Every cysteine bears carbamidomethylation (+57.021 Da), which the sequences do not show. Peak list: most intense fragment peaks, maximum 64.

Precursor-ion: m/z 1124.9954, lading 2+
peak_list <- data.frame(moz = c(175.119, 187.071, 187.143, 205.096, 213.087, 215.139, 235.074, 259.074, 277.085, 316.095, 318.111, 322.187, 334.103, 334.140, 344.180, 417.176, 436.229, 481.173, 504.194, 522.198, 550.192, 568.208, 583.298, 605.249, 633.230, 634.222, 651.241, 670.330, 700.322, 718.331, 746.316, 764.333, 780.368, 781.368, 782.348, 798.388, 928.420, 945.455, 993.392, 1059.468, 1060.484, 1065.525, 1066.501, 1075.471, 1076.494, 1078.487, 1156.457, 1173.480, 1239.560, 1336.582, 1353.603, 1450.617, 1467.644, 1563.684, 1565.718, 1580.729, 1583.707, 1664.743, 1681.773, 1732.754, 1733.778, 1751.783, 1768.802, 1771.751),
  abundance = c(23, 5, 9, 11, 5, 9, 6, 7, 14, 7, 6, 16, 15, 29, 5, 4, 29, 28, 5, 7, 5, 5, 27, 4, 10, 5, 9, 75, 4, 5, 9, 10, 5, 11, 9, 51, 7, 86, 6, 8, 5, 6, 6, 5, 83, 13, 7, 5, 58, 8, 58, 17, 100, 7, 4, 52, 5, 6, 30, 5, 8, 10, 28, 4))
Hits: {"FGEM(+15.99)STLNNYMFQSFNFR": "99%"}
PTMs: oxidation on M4; Elemental formula: C101H141N25O30S2; Theoretical neutral mass: 2247.9718 Da; Precursor error: +2.0 ppm; Explained intensity: 86%; Backbone bonds with an ion: 16 of 17; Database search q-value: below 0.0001; Source protein: Manganese (Mn) catalase (BATR1942_04810, A0ABM5LVJ7); Residues: 34-51; Taxon: Bacillus atrophaeus; Order taken from the database: F1-G2
Assignments: y1 175.12, int. GE 187.07, int. TL-CO 187.14, b2 205.10, int. TL 215.14, int. M(+15.99)S 235.07, int. EM(+15.99)-H2O 259.07, int. EM(+15.99) 277.09, int. GEM(+15.99)-H2O 316.10, y2 322.19, int. GEM(+15.99) 334.10, b3 334.14, b4-CH4SO 417.18, y3 436.23, b4 481.17, b5-H2O 550.19, b5 568.21, y4 583.30, b6-H2O 651.24, y5 670.33, b7-H2O 764.33, y6-NH3 781.37, y6 798.39, y7 945.46, b9-NH3 993.39, y8-NH3 1059.47, y8 1076.49, b10-NH3 1156.46, b10 1173.48, y9 1239.56, y10-NH3 1336.58, y10 1353.60, y11-NH3 1450.62, y11 1467.64, y12 1580.73, y13-NH3 1664.74, y13 1681.77, y14-NH3 1751.78, y14 1768.80

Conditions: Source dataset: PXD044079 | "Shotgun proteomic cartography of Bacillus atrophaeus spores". Sample origin: Bacillus atrophaeus ATCC 9372. Conditions of this sample: strain: ATCC 9372; material: spores; extract: SDS-PAGE single band, trypsin digest. enzyme=trypsin. Instrument = Q Exactive HF.